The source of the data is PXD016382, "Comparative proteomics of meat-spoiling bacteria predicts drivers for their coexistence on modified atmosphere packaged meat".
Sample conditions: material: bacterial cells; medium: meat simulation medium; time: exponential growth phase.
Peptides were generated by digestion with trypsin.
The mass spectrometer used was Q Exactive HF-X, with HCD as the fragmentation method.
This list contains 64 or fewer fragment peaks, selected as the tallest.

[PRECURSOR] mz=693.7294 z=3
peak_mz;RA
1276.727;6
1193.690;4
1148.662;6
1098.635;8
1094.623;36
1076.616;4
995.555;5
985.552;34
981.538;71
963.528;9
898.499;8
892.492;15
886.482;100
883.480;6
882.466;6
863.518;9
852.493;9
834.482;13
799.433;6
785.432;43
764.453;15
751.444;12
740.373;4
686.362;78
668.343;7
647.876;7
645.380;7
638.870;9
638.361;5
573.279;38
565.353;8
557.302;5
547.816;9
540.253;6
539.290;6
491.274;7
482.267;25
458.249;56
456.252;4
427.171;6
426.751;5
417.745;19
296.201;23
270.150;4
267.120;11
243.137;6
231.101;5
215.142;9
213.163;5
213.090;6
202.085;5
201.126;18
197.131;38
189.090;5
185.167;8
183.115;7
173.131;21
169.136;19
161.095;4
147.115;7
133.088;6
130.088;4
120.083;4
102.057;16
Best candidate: no reliable match